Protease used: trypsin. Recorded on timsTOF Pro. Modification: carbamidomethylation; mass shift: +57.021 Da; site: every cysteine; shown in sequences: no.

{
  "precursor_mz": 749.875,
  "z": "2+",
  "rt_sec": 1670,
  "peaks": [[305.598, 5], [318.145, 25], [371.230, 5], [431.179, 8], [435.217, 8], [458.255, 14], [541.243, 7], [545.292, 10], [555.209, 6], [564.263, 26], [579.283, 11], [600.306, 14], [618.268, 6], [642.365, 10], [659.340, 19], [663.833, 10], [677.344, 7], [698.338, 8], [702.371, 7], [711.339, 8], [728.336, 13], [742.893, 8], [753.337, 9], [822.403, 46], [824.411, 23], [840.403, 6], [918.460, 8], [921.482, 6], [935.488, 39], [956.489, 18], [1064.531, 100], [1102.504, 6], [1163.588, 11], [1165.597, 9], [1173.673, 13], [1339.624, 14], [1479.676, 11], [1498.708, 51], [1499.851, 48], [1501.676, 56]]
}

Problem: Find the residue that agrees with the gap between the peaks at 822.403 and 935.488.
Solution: They sit 113.085 apart, and that matches leucine or isoleucine (L/I) (residue mass 113.084).

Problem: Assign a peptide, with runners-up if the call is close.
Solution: ATYVEIYNEQLR [0.99]

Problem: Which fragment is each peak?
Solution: y4 = 545.292, y5 = 659.340, y6 = 822.403, y7 = 935.488, y8 = 1064.531, y9 = 1163.588, y10(2+) = 663.833, b4 = 435.217, b5 = 564.263, b6 = 677.344, b7 = 840.403, y7-NH3 = 918.460, b3-H2O = 318.145

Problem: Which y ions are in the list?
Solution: y4, y5, y6, y7, y8, y9 and y10.

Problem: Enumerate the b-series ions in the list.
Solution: b4, b5, b6 and b7.

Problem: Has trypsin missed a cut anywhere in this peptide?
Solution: No missed sites.